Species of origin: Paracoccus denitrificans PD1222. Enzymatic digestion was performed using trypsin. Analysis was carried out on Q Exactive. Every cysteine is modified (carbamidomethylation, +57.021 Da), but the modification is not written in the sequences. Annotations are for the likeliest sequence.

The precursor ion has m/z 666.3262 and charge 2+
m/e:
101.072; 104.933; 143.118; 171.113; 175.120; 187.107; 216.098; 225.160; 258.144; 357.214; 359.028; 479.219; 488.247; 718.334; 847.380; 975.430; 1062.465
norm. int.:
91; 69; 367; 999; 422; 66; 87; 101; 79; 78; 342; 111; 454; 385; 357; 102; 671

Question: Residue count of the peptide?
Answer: It has 12 residues.

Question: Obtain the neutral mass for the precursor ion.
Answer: 1330.638 Da, which is the difference m/z − 1.00728 multiplied by 2.

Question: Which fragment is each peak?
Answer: y1 (175.120), y4 (488.247), y6 (718.334), y7 (847.380), y8 (975.430), y9 (1062.465), b2 (171.113), b4 (357.214), y8-H2O^2 (479.219), a2 (143.118), VS internal (187.107), SQ internal (216.098), AVS internal (258.144), imm Q (101.072)

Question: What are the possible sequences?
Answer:
1. VAVSQETEPTDR (confidence 0.99)

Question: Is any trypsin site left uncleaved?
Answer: Zero missed sites.

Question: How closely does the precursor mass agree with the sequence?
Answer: +1.0 ppm, based on a calculated m/z of 666.3255.